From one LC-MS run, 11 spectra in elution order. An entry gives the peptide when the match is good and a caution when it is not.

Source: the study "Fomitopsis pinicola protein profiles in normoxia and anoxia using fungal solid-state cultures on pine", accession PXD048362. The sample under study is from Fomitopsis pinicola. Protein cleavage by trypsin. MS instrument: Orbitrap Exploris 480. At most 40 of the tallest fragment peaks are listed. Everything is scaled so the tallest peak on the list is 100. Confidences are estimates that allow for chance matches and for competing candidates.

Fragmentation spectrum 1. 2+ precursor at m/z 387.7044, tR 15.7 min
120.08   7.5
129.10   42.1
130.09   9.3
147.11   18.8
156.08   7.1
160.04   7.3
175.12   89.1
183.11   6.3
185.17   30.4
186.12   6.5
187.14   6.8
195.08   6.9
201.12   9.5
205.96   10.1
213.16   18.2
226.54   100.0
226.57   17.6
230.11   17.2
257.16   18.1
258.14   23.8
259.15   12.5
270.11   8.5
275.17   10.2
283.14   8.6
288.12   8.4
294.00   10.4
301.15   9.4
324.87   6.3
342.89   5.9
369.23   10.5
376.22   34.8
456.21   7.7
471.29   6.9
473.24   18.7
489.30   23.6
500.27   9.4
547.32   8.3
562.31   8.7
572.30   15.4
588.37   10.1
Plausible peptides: no peptide assigned

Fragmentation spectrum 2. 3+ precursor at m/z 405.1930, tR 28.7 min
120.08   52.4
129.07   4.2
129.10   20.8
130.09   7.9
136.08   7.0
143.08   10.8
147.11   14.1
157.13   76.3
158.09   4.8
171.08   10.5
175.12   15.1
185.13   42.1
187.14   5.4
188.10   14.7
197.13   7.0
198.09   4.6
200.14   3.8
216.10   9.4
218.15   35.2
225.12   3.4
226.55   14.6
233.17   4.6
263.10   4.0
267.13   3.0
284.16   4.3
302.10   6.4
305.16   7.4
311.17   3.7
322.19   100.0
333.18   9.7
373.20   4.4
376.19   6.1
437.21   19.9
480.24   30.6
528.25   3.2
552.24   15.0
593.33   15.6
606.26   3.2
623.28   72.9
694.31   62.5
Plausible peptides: no reliable match

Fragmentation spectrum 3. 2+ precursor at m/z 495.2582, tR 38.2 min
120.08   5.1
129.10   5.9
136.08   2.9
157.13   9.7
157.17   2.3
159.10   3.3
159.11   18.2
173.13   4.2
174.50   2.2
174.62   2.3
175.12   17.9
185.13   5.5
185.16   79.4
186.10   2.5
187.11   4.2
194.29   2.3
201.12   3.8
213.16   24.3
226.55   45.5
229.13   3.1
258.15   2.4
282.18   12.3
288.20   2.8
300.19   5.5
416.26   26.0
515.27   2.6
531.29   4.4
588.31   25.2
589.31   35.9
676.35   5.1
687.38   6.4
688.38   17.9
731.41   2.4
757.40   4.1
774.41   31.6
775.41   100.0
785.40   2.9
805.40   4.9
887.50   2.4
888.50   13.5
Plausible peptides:
  ALEMGAEIR - 50%
  something unlisted - 50%
Peaks accounted for: 175.12 y1 | 288.20 y2 | 676.35 y6 | 805.40 y7 | 185.13 b2 | 157.13 a2
Likely also present: VLSVGDGIAR, 2+, precursor 493.78. Ions: 213.16 b2 | 300.19 b3 | 416.26 y4 | 531.29 y5 | 588.31 y6 | 687.38 y7 | 774.41 y8 | 887.50 y9

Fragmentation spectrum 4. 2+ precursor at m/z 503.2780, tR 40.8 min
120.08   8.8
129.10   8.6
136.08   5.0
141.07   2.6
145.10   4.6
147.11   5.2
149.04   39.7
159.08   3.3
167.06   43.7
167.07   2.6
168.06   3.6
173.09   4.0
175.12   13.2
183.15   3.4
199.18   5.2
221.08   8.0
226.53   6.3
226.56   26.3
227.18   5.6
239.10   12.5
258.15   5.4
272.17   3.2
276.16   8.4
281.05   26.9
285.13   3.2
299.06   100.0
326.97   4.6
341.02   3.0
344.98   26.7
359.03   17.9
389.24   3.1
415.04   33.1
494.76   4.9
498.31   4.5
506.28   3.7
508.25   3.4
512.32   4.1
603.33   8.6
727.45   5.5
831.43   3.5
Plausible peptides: unidentified

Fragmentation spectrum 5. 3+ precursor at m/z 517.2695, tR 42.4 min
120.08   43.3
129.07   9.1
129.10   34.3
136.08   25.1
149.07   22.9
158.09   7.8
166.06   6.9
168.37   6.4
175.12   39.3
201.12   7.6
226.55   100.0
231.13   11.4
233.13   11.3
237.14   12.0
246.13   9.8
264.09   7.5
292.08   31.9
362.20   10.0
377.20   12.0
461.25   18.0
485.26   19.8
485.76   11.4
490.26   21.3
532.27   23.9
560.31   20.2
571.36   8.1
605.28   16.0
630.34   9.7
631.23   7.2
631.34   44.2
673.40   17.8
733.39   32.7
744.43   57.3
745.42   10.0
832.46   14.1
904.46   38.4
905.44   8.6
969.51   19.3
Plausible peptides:
  ERGRHPEGAVGAASR - 85%
  something unlisted - 15%
Elemental formula: C62H104N26O21
Calculated mass: 1548.7869 Da
Protein: Uncharacterized protein (DAEQUDRAFT_733740, A0A165KSD6)
Peaks accounted for: 175.12 y1 | 461.25 y5 | 231.13 y5++ | 560.31 y6 | 631.34 y7 | 733.39 b6 | 158.09 y1-NH3

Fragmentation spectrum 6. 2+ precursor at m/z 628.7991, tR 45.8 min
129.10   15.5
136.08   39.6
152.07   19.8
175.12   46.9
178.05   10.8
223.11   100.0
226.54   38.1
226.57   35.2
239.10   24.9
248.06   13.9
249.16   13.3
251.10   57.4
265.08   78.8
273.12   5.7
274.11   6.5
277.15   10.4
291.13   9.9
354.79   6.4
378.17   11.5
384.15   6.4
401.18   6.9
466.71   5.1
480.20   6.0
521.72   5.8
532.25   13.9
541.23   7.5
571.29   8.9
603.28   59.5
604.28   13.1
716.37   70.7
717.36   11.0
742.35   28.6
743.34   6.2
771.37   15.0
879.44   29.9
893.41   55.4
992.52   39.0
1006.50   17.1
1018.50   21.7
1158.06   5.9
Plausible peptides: no reliable match

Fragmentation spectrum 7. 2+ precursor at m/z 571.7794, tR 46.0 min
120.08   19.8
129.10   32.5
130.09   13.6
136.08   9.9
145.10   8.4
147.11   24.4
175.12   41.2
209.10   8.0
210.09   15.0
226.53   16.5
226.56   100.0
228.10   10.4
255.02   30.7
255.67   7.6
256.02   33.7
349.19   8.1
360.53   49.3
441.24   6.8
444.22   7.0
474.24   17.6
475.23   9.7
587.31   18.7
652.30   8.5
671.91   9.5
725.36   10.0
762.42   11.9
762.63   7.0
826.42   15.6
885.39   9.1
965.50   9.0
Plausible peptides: no reliable match

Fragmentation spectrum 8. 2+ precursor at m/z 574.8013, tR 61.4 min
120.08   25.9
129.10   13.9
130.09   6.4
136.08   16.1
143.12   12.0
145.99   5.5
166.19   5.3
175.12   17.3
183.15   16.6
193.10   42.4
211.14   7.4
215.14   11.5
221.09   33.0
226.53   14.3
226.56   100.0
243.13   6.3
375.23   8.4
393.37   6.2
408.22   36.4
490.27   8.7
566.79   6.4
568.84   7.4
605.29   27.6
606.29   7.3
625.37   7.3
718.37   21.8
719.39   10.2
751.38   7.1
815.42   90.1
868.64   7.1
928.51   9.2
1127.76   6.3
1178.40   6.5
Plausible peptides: unknown

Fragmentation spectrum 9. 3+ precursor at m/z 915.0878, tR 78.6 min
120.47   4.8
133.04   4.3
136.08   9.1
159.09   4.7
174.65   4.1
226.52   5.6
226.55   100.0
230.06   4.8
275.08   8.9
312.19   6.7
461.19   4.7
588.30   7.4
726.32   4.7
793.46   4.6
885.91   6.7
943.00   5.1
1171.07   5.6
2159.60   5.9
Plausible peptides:
  C(cam)NELDDLIASESVTHDVDNLQAER - 60%
  something unlisted - 40%
Peaks accounted for: 885.91 y16++ | 275.08 b2 | 133.04 a1

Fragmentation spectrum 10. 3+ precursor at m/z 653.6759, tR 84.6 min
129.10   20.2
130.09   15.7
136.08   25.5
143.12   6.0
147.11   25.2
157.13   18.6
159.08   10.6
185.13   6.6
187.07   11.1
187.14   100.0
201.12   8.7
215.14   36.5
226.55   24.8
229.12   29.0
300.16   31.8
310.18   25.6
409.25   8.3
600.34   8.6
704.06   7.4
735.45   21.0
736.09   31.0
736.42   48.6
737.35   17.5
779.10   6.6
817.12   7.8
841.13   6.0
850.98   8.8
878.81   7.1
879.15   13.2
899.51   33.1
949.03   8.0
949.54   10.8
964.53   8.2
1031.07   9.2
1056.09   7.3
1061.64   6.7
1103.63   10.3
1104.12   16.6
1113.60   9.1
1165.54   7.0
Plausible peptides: not identified

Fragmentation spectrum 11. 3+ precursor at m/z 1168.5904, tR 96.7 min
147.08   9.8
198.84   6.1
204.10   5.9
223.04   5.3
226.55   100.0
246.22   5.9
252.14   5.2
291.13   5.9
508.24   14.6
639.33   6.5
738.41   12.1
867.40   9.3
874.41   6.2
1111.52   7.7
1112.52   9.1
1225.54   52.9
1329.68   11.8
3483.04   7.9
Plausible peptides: no peptide assigned